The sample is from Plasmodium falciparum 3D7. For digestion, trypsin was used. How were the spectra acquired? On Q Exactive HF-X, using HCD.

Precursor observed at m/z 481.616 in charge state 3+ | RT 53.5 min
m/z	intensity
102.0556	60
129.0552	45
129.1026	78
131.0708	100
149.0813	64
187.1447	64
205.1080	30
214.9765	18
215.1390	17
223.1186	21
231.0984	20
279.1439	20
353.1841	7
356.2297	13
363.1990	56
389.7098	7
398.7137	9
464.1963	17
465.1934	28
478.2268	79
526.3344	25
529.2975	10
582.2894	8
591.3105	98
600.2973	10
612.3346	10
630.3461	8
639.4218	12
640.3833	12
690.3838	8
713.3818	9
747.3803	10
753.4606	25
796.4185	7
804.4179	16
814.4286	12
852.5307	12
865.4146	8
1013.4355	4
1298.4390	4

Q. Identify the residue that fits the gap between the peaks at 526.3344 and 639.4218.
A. Gap: 113.0874 | Match: leucine or isoleucine (L/I) | Residue mass: 113.0841

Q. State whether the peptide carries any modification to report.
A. Nope.

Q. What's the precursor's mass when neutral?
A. Taking the proton mass 1.00728 off the m/z and then multiplying by 3 gives 1441.826 Da.

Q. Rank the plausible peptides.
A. NKIIGLGGVLDTSR
Posterior probability: 0.98
Competing matches: nothing close

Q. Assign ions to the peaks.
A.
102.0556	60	unassigned
129.0552	45	unassigned
129.1026	78	unassigned
131.0708	100	unassigned
149.0813	64	unassigned
187.1447	64	unassigned
205.1080	30	unassigned
214.9765	18	unassigned
215.1390	17	unassigned
223.1186	21	unassigned
231.0984	20	unassigned
279.1439	20	unassigned
353.1841	7	unassigned
356.2297	13	b3
363.1990	56	y3
389.7098	7	unassigned
398.7137	9	unassigned
464.1963	17	unassigned
465.1934	28	unassigned
478.2268	79	y4
526.3344	25	b5
529.2975	10	unassigned
582.2894	8	unassigned
591.3105	98	y5
600.2973	10	unassigned
612.3346	10	unassigned
630.3461	8	unassigned
639.4218	12	b6
640.3833	12	unassigned
690.3838	8	y6
713.3818	9	unassigned
747.3803	10	unassigned
753.4606	25	b8
796.4185	7	unassigned
804.4179	16	y8
814.4286	12	unassigned
852.5307	12	b9
865.4146	8	unassigned
1013.4355	4	unassigned
1298.4390	4	unassigned

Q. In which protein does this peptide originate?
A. L-lactate dehydrogenase (PF3D7_1324900, Q76NM3), residues 145 to 158.

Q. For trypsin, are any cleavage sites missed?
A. 1 found, after K2.